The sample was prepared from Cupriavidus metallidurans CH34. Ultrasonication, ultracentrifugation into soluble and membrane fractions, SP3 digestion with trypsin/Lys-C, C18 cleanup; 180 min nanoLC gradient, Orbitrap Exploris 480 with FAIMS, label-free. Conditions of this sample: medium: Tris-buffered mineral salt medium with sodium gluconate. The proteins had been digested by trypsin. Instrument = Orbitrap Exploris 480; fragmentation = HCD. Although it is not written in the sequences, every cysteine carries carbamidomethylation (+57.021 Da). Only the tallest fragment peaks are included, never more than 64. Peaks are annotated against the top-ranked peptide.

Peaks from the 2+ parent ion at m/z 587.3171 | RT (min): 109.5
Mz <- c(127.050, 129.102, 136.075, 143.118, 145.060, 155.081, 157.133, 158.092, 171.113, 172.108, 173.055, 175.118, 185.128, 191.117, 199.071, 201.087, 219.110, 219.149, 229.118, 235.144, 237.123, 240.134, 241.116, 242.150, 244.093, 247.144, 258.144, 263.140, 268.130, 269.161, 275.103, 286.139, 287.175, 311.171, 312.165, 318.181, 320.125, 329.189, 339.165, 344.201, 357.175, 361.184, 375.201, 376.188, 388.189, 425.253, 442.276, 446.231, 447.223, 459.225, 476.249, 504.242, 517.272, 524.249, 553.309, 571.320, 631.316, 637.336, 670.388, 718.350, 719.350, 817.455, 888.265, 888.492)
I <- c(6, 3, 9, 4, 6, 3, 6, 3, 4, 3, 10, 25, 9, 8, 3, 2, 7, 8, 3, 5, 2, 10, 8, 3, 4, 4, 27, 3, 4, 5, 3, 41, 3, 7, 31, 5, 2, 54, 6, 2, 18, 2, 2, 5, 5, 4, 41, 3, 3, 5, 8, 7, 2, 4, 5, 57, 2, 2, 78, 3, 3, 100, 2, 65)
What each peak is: 175.12 = y1 +R; 329.19 = y3 +PG; 442.28 = y4 +L; 571.32 = y5 +E; 670.39 = y6 +V; 817.46 = y7 +F; 888.49 = y8 +A; 173.06 = b2 +N[+0.9840]G; 286.14 = b3 +L; 357.18 = b4 +A; 504.24 = b5 +F; 158.09 = y1-17; 312.17 = y3-17; 425.25 = y4-17; 553.31 = y5-18; 268.13 = b3-18; 339.17 = b4-18; 145.06 = a2; 258.14 = a3; 476.25 = a5; 143.12 = int. GL-28; 155.08 = int. PG; 157.13 = int. LA-28; 171.11 = int. GL; 185.13 = int. LA; 191.12 = int. AF-28; 219.11 = int. AF; 219.15 = int. FV-28; 229.12 = int. VE; 242.15 = int. GLA; 247.14 = int. FV; 318.18 = int. AFV; 376.19 = int. FVE; 447.22 = int. AFVE
Proposed peptide: N[+0.9840]GLAFVELPGR (0.99)
Modified residues: deamidation on N1; Molecular formula: C53H84N14O16; Calculated mass: 1172.6190 Da; Precursor mass error: +0.6 ppm; Intensity explained: 85%; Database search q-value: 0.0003; Protein's organism: Cupriavidus metallidurans; Residues whose order the peaks leave open: N1-G2, P9-G10